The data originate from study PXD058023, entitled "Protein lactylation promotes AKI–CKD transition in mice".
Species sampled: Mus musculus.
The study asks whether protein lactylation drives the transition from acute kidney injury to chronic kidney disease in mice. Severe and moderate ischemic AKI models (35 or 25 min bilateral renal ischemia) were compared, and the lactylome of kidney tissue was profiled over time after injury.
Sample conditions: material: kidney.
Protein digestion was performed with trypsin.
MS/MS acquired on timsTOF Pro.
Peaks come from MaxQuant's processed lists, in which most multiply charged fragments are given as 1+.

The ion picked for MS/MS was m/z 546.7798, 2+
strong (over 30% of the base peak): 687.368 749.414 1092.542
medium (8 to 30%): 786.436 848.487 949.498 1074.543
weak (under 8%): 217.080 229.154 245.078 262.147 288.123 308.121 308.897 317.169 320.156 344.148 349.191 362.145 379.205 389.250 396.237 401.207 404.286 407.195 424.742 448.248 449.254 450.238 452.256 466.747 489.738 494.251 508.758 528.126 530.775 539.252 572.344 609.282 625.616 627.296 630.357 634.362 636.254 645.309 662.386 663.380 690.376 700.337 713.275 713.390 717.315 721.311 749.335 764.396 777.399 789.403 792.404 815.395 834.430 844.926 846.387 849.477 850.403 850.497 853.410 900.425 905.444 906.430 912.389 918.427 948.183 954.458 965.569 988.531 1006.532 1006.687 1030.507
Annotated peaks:
  217.080 a2
  245.078 b2
  262.147 y2
  344.148 b3
  407.195 b7-H2O++
  424.742 y7++
  448.248 y4
  627.296 b5-H2O
  645.309 b5
  662.386 y5
  749.414 y6
  848.487 y7
  900.425 b8-H2O
  918.427 b8
First choice: DEVSK[+86.0368]SVSR (good)
Stretches of unproven order: D1-E2, S6-V7